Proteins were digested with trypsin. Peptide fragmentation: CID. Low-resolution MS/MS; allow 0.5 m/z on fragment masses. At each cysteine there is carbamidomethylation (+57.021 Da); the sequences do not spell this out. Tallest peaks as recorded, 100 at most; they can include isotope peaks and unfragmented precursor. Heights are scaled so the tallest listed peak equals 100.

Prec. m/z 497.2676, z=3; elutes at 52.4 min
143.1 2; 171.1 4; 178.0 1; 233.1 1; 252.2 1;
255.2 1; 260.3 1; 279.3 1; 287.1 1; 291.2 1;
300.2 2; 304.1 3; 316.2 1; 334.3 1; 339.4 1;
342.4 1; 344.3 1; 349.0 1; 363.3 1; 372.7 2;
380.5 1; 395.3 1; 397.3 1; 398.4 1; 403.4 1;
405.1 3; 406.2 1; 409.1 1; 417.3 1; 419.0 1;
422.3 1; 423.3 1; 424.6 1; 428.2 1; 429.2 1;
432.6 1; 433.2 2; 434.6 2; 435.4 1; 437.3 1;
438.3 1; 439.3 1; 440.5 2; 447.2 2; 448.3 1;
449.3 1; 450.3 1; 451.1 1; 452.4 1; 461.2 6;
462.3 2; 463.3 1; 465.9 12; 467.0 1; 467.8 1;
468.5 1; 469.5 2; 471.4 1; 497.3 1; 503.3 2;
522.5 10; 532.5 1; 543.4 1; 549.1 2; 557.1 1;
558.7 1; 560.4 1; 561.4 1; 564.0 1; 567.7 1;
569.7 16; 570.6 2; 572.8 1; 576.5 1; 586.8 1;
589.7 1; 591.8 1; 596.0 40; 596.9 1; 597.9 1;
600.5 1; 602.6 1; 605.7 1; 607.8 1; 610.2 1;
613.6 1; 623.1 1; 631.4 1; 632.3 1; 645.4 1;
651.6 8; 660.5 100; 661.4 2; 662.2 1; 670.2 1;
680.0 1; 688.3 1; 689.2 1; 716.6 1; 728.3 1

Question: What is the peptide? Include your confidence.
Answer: GLEFIGEIKPDGSK [99%]

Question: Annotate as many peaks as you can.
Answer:
m/z 143.1: a2
m/z 171.1: b2
m/z 372.7: y7++
m/z 465.9: y9++
m/z 503.3: y5
m/z 522.5: y10++
m/z 596.0: y11++
m/z 651.6: y12-H2O++
m/z 660.5: y12++

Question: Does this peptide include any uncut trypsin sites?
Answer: No.

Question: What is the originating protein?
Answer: Ig-like domain-containing protein (A0ABK0L6I8, Rattus norvegicus), residues 44 to 57.